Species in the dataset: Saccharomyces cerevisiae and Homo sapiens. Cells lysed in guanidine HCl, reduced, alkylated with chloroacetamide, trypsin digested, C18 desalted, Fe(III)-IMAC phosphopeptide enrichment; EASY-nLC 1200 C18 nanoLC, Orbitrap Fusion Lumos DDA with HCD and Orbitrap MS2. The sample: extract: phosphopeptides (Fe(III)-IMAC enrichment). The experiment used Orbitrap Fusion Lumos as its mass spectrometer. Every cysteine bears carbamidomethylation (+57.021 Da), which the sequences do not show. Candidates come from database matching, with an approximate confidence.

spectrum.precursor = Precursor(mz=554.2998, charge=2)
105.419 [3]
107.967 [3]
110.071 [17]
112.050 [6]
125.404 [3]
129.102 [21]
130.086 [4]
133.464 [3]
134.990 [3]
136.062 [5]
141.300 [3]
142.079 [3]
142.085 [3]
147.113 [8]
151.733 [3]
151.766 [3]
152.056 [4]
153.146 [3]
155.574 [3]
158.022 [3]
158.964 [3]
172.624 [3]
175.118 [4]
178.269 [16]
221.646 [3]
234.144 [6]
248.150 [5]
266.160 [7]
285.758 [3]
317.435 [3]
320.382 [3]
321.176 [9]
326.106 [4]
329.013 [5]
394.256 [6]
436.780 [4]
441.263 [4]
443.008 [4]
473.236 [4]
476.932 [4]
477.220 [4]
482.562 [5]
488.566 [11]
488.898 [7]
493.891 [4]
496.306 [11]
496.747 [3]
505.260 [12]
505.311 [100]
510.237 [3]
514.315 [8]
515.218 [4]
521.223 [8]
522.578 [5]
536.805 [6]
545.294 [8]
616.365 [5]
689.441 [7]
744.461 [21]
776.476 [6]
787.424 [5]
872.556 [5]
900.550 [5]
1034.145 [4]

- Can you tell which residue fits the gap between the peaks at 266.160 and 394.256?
  Delta = 128.096; match: lysine (K) (residue mass 128.095).

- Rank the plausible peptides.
  HKKS[+79.9663]LISSK
Conf.: near certain

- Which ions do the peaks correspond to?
  y1 +K: 147.113
y2 +S: 234.144
y3 +S: 321.176
b2 +HK: 266.160
b3 +K: 394.256
b6 +S[+79.9663]LI: 787.424
y1-H2O: 129.102
y1-NH3: 130.086
y6-H3PO4: 616.365
y7-H3PO4: 744.461
y8-H3PO4: 872.556
y8-H3PO4++: 436.780
b2-H2O: 248.150
b6-H3PO4: 689.441
b7-H3PO4: 776.476
p-H3PO4++: 505.311
p-H2O++: 545.294
Imm-H: 110.071

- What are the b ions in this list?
  b2, b3 and b6.

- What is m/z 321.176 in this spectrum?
  m/z 321.176 is assigned as y3, that is, the last 3 residues (SSK), charge 1+.

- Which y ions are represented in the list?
  y1, y2 and y3.